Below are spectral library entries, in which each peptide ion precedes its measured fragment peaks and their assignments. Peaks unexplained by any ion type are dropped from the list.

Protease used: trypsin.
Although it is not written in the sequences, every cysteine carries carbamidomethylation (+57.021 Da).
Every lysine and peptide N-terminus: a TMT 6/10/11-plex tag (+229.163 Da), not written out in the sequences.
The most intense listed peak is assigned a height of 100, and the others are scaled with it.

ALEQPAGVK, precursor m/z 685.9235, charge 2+
226.117 | 3 int(QP)
230.169 | 100 intact tag
258.109 | 4 int(EQ)
273.213 | 10 a1
301.207 | 17 b1
376.275 | 21 y1
414.289 | 9 b2
475.342 | 6 y2
515.345 | 6 a3
532.363 | 12 y3
543.332 | 25 b3
603.405 | 4 y4
643.399 | 9 a4
671.391 | 44 b4
676.922 | 3 precursor-H2O++
677.406 | 15 precursor-NH3++
700.452 | 53 y5
768.447 | 3 b5
811.488 | 9 y6-NH3
828.512 | 21 y6
839.486 | 5 b6
896.505 | 8 b7
957.552 | 14 y7
995.570 | 11 b8
1070.642 | 5 y8
ID confidence: very high